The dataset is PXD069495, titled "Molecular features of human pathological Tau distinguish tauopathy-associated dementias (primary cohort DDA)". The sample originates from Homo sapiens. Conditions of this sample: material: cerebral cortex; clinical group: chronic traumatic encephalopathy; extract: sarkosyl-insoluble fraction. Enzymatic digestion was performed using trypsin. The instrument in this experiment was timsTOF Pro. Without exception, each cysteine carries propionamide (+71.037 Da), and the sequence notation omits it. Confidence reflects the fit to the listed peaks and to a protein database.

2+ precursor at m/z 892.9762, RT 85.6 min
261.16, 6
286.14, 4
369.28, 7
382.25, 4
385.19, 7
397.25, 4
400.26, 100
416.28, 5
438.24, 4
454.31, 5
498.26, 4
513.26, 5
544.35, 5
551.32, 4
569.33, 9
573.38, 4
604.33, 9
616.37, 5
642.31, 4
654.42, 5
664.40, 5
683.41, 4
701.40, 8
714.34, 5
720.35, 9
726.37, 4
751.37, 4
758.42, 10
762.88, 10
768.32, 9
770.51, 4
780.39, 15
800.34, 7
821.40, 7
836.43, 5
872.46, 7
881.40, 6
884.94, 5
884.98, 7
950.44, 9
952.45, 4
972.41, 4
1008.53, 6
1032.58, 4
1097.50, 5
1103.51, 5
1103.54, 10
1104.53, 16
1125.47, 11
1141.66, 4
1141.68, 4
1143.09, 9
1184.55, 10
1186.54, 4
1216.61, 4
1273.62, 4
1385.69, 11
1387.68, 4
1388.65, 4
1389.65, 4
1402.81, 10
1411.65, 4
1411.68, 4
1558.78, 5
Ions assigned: y4 = 400.26; y7 = 701.40; y8 = 758.42; y9 = 872.46; y11 = 1103.54; y12 = 1216.61; y14 = 1388.65; y15++ = 751.37; y16 = 1558.78; y17++ = 836.43; b5 = 454.31; b6 = 569.33; b14 = 1385.69; y4-H2O = 382.25; b6-H2O = 551.32; b7-H2O = 664.40; int. LGD = 286.14; y14 M+1 = 1389.65
ID: ILGLGDLGCNGMGIPVGK
How sure: firm, 99%
Mods: only the fixed ones
Molecular formula: C77H133N21O23S2
Theoretical neutral mass: 1783.9325 Da
Mass error: +3.0 ppm
Share of listed intensity explained: 41%
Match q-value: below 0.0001
Species: Homo sapiens
Likely interfering peptide: LFIGGLSFETTDESLR (2+, m/z 892.96): b2 = 261.16; y6 = 720.35; y7 = 821.40; y8 = 950.44; y9 = 1097.50